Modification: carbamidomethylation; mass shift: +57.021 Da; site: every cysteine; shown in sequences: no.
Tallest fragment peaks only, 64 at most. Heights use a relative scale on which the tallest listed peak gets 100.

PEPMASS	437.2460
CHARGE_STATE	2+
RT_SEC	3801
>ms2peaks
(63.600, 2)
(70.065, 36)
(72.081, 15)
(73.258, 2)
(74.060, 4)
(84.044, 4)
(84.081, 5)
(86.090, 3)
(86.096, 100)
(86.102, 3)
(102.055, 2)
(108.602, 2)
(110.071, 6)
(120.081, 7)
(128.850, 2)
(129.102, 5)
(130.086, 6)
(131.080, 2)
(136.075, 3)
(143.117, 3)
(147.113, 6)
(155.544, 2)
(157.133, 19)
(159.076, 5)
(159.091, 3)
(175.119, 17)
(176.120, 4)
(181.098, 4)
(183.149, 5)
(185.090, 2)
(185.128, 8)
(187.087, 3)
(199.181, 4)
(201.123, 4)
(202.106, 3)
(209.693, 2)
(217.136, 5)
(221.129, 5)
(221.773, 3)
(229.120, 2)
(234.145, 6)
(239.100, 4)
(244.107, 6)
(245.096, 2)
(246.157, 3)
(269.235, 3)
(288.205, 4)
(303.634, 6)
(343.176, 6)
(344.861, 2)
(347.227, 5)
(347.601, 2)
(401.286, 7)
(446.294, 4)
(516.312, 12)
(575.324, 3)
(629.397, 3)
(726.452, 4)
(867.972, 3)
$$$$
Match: M[+15.9949]PLDILR (99%)
PTMs: oxidation on M1
Monoisotopic mass: 872.4790 Da
Intensity explained: 49%
Bond coverage: 6 of 6
Protein match: Ras-related protein Rab-12 (RAB12, Q6IQ22)
Organism: Homo sapiens
Measured neutral mass: 872.477 Da
Fragment assignments: L/I immonium (86.096), P immonium (70.065), y1 (175.119), y4 (516.312), y3 (401.286), y2 (288.205), b2-CH4SO (181.098), internal LD-CO (201.123), y1 M+1 (176.120), y6 (726.452), y5 (629.397), b2 (245.096), internal LD (229.120)

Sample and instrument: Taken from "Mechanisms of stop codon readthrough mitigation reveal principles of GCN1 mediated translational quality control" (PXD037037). The study covers Caenorhabditis elegans and Homo sapiens. Proteolysis: trypsin. The mass spectrometer used was Q Exactive HF, with HCD as the fragmentation method.